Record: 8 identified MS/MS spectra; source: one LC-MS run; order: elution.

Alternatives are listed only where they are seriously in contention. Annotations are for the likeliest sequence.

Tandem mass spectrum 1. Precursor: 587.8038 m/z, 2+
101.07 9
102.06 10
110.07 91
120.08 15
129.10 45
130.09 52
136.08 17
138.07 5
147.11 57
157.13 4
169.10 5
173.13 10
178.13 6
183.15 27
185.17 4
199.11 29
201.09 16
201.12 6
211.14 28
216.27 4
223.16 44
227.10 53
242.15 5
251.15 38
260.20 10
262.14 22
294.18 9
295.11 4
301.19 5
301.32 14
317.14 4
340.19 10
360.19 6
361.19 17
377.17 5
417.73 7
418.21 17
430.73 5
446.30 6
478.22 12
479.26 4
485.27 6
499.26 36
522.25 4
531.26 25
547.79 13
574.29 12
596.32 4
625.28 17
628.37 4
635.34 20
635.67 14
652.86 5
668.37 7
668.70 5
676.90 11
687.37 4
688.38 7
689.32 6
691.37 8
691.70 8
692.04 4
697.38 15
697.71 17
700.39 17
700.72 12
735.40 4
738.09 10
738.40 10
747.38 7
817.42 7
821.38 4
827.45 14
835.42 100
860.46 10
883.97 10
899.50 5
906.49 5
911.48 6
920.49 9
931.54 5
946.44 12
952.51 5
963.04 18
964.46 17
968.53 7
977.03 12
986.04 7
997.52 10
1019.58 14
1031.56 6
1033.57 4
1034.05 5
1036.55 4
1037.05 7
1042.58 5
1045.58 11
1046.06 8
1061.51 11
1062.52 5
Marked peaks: 835.42 (y7), 147.11 (y1), 130.09 (y1-NH3), 129.10 (y1-H2O), 211.14 (b2), 183.15 (a2), 531.26 (y9²⁺), 262.14 (y2), 625.28 (y5), 418.21 (y7²⁺), 964.46 (y8), 120.08 (imm. F), 697.38 (b6), 946.44 (y8-H2O), 574.29 (internal PLFTD), 478.22 (y4), 1061.51 (y9), 102.06 (imm. E), 340.19 (b3), 817.42 (y7-H2O), 689.32 (internal PLFTDD), 377.17 (y3)
Putative peptide: LPEPLFTDDK (high, 99%)
Chemical formula: C54H83N11O18 | Calculated monoisotopic mass: 1173.5918 Da | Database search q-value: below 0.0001 | Taxon: Mus musculus | Observed mass: 1173.593 Da

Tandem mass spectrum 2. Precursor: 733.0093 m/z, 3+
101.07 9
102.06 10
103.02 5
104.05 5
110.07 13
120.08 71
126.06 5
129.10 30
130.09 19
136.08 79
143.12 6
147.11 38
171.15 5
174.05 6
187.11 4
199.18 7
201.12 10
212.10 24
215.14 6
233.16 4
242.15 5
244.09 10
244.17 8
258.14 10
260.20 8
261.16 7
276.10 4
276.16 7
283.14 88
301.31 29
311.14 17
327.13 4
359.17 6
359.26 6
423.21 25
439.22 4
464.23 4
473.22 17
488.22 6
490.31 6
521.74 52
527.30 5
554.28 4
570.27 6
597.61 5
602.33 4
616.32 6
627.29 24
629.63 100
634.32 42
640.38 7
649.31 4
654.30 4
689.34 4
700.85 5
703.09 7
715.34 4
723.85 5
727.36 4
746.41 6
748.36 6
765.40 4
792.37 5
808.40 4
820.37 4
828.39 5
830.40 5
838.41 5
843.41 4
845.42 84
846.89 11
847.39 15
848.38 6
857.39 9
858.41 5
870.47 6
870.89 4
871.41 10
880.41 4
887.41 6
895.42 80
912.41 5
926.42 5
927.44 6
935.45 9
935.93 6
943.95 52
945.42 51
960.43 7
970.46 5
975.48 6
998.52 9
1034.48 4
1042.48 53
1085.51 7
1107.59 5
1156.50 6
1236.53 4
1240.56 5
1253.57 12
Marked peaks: 629.63 (y17³⁺), 283.14 (a2), 845.42 (y7), 895.42 (y16²⁺), 136.08 (imm. Y), 120.08 (imm. F), 943.95 (y17²⁺), 634.32 (y5), 147.11 (y1), 129.10 (y1-H2O), 423.21 (y7²⁺), 212.10 (internal PN), 130.09 (y1-NH3), 311.14 (b2), 847.39 (y15²⁺ isotope), 846.89 (y15²⁺), 258.14 (y2-H2O), 201.12 (internal VT), 102.06 (imm. E), 276.16 (y2), 960.43 (y8), 616.32 (y5-H2O), 488.22 (internal PNFE), 570.27 (internal PNPNF), 748.36 (y6), 828.39 (y7-NH3), 327.13 (internal DPN)
Putative peptide: FYPPGCRVTCIDPNPNFEK (high, 99%)
Chemical formula: C99H145N25O28S2 | Calculated monoisotopic mass: 2196.0132 Da | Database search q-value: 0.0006 | Observed mass: 2196.006 Da

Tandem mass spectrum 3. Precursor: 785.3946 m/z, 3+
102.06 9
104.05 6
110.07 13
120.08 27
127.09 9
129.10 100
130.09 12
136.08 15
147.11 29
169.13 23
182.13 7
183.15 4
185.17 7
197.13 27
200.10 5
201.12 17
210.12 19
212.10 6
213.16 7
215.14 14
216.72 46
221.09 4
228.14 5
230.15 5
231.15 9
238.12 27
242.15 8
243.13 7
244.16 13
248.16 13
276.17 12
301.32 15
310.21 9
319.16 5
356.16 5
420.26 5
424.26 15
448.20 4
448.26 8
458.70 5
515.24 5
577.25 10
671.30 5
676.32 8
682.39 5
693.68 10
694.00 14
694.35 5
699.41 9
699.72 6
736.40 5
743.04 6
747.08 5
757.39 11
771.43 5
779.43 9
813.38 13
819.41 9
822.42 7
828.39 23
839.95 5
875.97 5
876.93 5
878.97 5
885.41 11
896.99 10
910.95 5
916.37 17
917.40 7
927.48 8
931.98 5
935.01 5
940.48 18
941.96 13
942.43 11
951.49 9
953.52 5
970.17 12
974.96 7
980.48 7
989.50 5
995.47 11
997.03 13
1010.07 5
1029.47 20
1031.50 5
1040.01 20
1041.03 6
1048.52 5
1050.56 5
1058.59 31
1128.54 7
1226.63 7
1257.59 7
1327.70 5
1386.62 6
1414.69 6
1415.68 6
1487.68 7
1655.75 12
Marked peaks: 129.10 (y1-H2O), 147.11 (y1), 120.08 (imm. F), 828.39 (y15²⁺), 1040.01 (y19²⁺), 1029.47 (y9), 916.37 (y8), 424.26 (internal PVLN), 110.07 (imm. H), 813.38 (y7), 941.96 (y17²⁺), 1655.75 (y15), 276.17 (b2), 130.09 (y1-NH3), 885.41 (y16²⁺), 577.25 (y5), 693.68 (y19³⁺), 310.21 (internal PVL), 699.41 (b6), 102.06 (imm. E), 676.32 (y6), 1226.63 (b11), 1128.54 (y10), 1257.59 (y11), 1487.68 (y13), 1386.62 (y12), 228.14 (b4-NH3²⁺), 1031.50 (y19-NH3²⁺), 515.24 (y9²⁺), 319.16 (y3), 458.70 (y8²⁺), 682.39 (b6-NH3), 448.20 (y4)
Putative peptide: KFPVLNPATEEVICHVEEGDK (high, 99%)
Chemical formula: C104H164N26O34S | Calculated monoisotopic mass: 2353.1624 Da | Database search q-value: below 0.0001 | Observed mass: 2353.162 Da

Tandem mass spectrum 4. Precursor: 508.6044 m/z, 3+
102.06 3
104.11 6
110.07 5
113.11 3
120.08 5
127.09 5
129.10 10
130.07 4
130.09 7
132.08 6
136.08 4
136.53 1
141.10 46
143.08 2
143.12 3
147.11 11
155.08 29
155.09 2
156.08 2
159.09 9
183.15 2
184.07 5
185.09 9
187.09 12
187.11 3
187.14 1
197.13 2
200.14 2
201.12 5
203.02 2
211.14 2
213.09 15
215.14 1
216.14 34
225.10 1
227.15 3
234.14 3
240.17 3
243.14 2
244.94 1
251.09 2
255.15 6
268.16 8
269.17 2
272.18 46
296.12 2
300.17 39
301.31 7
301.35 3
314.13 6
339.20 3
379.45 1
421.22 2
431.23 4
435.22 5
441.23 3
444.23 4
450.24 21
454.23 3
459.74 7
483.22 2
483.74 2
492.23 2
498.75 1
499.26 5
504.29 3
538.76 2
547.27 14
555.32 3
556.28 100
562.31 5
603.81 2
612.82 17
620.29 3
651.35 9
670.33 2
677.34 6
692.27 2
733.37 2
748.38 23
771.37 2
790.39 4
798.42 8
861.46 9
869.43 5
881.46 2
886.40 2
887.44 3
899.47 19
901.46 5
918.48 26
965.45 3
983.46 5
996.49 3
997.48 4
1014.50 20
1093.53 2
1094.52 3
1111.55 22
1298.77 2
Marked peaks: 556.28 (y9²⁺), 272.18 (a2), 300.17 (b2), 1111.55 (y9), 450.24 (y7²⁺), 1014.50 (y8), 899.47 (y7), 612.82 (y10²⁺), 213.09 (internal PD), 547.27 (y9-H2O²⁺), 147.11 (y1), 129.10 (y1-H2O), 159.09 (imm. W), 185.09 (internal PD-CO), 651.35 (y5), 798.42 (y6), 130.09 (y1-NH3), 314.13 (internal PDT), 120.08 (imm. F), 997.48 (y8-NH3), 234.14 (y2), 441.23 (y7-H2O²⁺), 504.29 (y4), 996.49 (y8-H2O), 1094.52 (y9-NH3), 211.14 (internal IP), 183.15 (internal IP-CO), 881.46 (y7-H2O), 1093.53 (y9-H2O), 603.81 (y10-H2O²⁺), 296.12 (internal PDT-H2O)
Putative peptide: IWIPDTFFRNSK (fairly high, 95%)
Chemical formula: C73H106N18O18 | Calculated monoisotopic mass: 1522.7932 Da | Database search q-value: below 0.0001 | Observed mass: 1522.791 Da

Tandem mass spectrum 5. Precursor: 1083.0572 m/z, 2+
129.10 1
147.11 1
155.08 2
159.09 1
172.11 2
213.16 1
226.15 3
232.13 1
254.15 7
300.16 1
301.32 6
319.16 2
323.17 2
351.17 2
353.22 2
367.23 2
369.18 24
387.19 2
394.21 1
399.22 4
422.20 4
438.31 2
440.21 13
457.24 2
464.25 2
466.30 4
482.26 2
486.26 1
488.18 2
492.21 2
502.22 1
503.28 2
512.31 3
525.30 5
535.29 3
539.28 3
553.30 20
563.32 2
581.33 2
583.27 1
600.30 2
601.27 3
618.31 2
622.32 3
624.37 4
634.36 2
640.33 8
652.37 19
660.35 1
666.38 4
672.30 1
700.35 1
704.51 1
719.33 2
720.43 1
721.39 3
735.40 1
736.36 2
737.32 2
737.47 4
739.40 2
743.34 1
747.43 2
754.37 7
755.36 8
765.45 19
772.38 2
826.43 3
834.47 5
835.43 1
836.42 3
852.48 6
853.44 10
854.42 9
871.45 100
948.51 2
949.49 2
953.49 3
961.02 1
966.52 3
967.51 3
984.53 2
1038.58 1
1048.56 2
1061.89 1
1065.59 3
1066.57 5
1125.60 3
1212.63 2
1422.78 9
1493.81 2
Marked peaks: 1422.78 (y13), 1125.60 (y10), 488.18 (b4), 563.32 (y10²⁺), 1212.63 (y11), 1493.81 (y14), 743.34 (b7), 672.30 (b6), 660.35 (y5), 159.09 (imm. W), 147.11 (y1), 129.10 (y1-H2O), 961.02 (y18²⁺)
Putative peptide: DEWGLAAPISPGPLTPMREK (fairly high, 90%)
Chemical formula: C97H153N25O29S | Calculated monoisotopic mass: 2164.0987 Da | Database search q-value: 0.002 | Taxon: Mus musculus | Observed mass: 2164.100 Da

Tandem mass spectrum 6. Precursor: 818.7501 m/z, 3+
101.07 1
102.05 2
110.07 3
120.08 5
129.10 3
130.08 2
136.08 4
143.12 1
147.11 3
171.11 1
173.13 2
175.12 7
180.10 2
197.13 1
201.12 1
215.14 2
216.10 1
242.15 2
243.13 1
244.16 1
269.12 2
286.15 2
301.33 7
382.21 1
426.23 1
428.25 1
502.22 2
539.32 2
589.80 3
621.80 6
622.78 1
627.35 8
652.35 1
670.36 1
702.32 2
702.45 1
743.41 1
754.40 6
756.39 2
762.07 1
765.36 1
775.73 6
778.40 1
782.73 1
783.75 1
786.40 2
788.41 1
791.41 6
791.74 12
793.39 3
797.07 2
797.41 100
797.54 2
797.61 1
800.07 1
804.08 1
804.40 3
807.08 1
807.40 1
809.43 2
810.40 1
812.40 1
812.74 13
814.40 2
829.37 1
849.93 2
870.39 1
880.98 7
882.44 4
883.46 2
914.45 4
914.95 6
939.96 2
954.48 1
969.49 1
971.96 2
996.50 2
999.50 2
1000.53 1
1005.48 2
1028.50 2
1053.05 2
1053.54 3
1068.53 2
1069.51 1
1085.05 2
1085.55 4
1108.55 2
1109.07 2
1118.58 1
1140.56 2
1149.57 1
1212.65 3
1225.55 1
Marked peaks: 797.41 (parent-CH4SO³⁺), 812.74 (parent-H2O³⁺), 627.35 (b5), 175.12 (y1), 775.73 (y19³⁺), 914.95 (y15²⁺ isotope), 621.80 (y10²⁺), 914.45 (y15²⁺), 136.08 (imm. Y), 1085.55 (y18²⁺ isotope), 1212.65 (b10), 589.80 (y10-CH4SO²⁺), 793.39 (y13²⁺), 269.12 (b2-NH3), 102.05 (a1), 971.96 (y16²⁺), 756.39 (b6), 1140.56 (b19²⁺), 849.93 (y14²⁺), 1053.05 (y18-CH4SO²⁺), 286.15 (b2), 502.22 (y4-NH3), 1028.50 (y17²⁺), 939.96 (y16-CH4SO²⁺), 1085.05 (y18²⁺), 1225.55 (y10-NH3), 426.23 (b7-H2O²⁺), 101.07 (imm. Q), 765.36 (y6-CH4SO), 382.21 (b3-NH3)
Putative peptide: ERLLDELTLEGVTRYM(ox)QSER (fairly high, 90%)
Chemical formula: C103H172N30O37S | Calculated monoisotopic mass: 2453.2220 Da | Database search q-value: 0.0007 | Taxon: Mus musculus | Observed mass: 2453.228 Da

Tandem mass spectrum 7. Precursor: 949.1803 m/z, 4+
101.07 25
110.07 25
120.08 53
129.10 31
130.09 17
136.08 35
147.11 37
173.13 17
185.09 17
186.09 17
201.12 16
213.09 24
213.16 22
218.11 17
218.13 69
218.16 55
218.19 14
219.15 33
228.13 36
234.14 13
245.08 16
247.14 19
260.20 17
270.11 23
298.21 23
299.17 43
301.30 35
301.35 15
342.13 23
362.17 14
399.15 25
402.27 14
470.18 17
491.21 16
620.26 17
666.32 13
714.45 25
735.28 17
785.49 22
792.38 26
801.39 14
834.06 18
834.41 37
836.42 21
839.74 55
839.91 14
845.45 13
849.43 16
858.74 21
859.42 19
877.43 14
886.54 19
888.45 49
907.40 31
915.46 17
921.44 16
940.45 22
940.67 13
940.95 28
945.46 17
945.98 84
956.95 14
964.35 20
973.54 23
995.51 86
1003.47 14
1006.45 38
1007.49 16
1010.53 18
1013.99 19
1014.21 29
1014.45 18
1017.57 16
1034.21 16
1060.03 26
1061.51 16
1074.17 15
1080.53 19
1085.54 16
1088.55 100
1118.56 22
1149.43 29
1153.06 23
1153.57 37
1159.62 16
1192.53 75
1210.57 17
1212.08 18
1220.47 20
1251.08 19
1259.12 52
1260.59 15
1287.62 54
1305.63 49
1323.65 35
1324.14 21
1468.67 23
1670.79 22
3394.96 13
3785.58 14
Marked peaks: 1088.55 (y21²⁺), 995.51 (y19²⁺), 945.98 (y18²⁺), 839.74 (y24³⁺), 1287.62 (y25²⁺), 120.08 (imm. F), 1259.12 (y24²⁺), 888.45 (y17²⁺), 1153.57 (y22²⁺ isotope), 147.11 (y1), 219.15 (a2), 129.10 (y1-H2O), 1149.43 (b11), 1060.03 (y20²⁺), 399.15 (internal GPDE), 101.07 (imm. Q), 714.45 (y7), 270.11 (internal GPD), 1153.06 (y22²⁺), 342.13 (internal PDE), 785.49 (y8), 836.42 (y16-NH3²⁺), 858.74 (y25³⁺), 1220.47 (b12), 964.35 (b9), 247.14 (b2), 886.54 (y9), 260.20 (y2), 130.09 (y1-NH3), 620.26 (b5), 735.28 (b6), 1210.57 (y23²⁺), 491.21 (b4), 1017.57 (y10), 402.27 (y4), 362.17 (b3)
Putative peptide: FVDEEDGGDGQAGPDEGEVDSCLRQGNMTAALQAALK (high, 99%)
Chemical formula: C155H245N45O62S2 | Calculated monoisotopic mass: 3792.6843 Da | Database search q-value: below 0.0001 | Taxon: Mus musculus | Observed mass: 3792.692 Da

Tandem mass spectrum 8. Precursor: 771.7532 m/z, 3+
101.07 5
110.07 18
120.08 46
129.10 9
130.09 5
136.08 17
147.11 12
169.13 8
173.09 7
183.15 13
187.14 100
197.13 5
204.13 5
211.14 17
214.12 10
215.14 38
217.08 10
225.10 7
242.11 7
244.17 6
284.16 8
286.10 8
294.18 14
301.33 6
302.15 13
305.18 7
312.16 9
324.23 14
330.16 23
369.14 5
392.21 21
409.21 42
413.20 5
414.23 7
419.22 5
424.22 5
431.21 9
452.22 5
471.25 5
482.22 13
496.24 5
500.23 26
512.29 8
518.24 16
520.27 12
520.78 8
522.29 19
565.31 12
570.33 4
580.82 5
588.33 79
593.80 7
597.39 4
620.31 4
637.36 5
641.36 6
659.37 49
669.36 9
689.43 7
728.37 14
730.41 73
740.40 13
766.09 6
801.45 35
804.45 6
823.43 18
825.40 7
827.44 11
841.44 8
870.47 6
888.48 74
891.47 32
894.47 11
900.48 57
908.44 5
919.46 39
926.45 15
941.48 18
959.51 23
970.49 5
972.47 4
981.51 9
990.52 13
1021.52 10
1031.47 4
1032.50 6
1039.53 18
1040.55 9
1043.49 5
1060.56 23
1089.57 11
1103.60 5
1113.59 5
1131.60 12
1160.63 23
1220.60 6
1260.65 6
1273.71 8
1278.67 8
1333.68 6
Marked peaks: 1160.63 (y11), 110.07 (imm. H), 941.48 (b8), 136.08 (imm. Y), 728.37 (b6), 990.52 (y9), 565.31 (b5), 147.11 (y1), 827.44 (b7), 1040.55 (b9), 129.10 (y1-H2O), 1273.71 (y12), 520.78 (b9²⁺), 225.10 (b2), 414.23 (b7²⁺), 689.43 (y6), 804.45 (y7), 766.09 (parent-NH3³⁺), 452.22 (b4), 130.09 (y1-NH3), 637.36 (y12²⁺), 1103.60 (y10), 580.82 (y11²⁺), 471.25 (b8²⁺)
Putative peptide: HSNLLYVNVIGLADDSVRSLK (fairly high, 90%)
Chemical formula: C102H169N29O32 | Calculated monoisotopic mass: 2312.2488 Da | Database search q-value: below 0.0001 | Taxon: Mus musculus | Observed mass: 2312.238 Da

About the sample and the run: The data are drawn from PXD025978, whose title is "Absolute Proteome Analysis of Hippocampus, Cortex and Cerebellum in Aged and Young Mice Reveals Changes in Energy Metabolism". The sample derives from Mus musculus. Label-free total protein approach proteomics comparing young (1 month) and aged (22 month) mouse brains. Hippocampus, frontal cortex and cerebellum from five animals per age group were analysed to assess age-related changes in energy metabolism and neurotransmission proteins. Recorded for this sample: strain: C57BL/10J; extract: SDS lysate, MED FASP LysC and trypsin digest. The sample was digested using trypsin. Mass spectrometer Q Exactive HF, fragmentation HCD.